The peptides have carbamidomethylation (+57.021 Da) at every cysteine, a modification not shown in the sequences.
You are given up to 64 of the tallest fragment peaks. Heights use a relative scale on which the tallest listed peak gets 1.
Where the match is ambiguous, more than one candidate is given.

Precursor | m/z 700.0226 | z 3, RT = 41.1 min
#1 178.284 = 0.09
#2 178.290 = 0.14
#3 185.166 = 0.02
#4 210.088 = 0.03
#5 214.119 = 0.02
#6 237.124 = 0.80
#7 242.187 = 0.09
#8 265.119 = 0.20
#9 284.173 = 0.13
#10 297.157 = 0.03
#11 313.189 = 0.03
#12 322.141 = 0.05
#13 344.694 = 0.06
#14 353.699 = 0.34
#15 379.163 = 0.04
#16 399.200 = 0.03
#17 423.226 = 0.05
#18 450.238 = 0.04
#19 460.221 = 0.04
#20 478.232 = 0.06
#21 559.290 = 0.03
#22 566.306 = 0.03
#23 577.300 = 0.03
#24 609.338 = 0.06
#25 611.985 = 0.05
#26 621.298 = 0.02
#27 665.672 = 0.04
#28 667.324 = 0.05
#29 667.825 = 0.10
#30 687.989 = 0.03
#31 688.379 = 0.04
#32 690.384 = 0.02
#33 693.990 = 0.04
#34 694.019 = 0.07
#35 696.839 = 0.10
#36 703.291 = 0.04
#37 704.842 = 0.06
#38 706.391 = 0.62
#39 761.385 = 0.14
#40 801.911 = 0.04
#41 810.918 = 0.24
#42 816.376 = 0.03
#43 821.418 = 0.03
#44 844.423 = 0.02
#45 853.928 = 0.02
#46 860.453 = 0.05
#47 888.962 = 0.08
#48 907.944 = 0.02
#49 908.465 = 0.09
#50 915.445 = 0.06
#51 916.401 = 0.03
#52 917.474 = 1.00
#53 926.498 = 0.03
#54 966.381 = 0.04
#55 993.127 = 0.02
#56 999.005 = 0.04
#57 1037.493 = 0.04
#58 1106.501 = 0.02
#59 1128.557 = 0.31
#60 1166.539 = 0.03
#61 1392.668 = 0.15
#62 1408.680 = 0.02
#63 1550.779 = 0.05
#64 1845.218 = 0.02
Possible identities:
1) TYGGVVLNKEESDPPIDHK (firm, 99%)
Modified residues: none; Elemental formula: C92H144N24O32; Precursor mass error: +3.9 ppm; Bonds covered: 14 of 18; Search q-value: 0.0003; Source protein: Glucitol operon repressor (srlR, P15082); Organism: Escherichia coli; Precursor neutral mass: 2097.046 Da
Peak assignments: 284.173 [y_2]; 399.200 [y_3]; 609.338 [y_5]; 706.391 [y_6]; 353.699 [y_6²⁺]; 821.418 [y_7]; 1037.493 [y_9]; 1166.539 [y_10]; 1408.680 [y_12]; 704.842 [y_12²⁺]; 761.385 [y_13²⁺]; 810.918 [y_14²⁺]; 860.453 [y_15²⁺]; 888.962 [y_16²⁺]; 917.474 [y_17²⁺]; 611.985 [y_17³⁺]; 999.005 [y_18²⁺]; 265.119 [b_2]; 322.141 [b_3]; 379.163 [b_4]; 478.232 [b_5]; 577.300 [b_6]; 690.384 [b_7]; 1392.668 [b_13]; 696.839 [b_13²⁺]; 907.944 [b_17²⁺]; 688.379 [y_6-H2O]; 344.694 [y_6-H2O²⁺]; 801.911 [y_14-H2O²⁺]; 460.221 [b_5-H2O]; 559.290 [b_6-H2O]; 237.124 [a_2]; 450.238 [a_5]; 694.019 [prec-H2O³⁺]; 214.119 [internal GGV]; 313.189 [internal GGVV]; 423.226 [internal DPPI]

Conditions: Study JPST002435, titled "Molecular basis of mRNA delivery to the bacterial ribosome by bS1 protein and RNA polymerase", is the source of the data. The sample was prepared from Escherichia coli. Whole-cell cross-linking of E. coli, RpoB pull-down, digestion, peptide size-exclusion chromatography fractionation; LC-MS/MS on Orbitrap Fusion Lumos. Cleavage enzyme: trypsin. Acquisition details: instrument Orbitrap Fusion Lumos, fragmentation HCD.